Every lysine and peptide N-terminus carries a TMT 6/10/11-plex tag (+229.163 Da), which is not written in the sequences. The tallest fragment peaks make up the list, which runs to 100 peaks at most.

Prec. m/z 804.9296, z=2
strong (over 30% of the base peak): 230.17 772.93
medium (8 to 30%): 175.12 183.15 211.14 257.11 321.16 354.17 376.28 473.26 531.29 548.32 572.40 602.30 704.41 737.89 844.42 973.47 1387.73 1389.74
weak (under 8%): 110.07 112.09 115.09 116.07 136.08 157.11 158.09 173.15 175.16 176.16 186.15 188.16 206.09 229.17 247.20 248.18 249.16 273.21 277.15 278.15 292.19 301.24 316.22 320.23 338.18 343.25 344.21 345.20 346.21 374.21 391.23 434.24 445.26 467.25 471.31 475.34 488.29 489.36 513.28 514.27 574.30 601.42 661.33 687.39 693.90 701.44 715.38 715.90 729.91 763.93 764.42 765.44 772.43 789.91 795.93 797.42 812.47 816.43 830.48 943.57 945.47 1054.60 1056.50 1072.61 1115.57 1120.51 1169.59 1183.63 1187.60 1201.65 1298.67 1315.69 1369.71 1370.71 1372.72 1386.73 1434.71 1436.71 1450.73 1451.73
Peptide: NEEIEEM[Oxidation]LK [very high]
Elemental formula: C63[13C]8H119N13[15N]2O24S | Precursor mass error: -2.2 ppm | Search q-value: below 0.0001 | Species: Equus caballus | Order not fixed by the main ion series: none
Fragment annotation:
376.28 y1
489.36 y2
765.44 y4
344.21 b1
473.26 b2
602.30 b3
715.38 b4
844.42 b5
973.47 b6
1120.51 b7
572.40 y3-64
701.44 y4-64
830.48 y5-64
943.57 y6-64
1072.61 y7-64
1201.65 y8-64
1056.50 b7-64
1169.59 b8-64
316.22 a1
445.26 a2
574.30 a3
687.39 a4
816.43 a5
945.47 a6
772.93 p-64^2+
795.93 p-18^2+
230.17 tag ion

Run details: This one is from Equus caballus. The proteins underwent trypsin digestion. MS used: Q Exactive HF.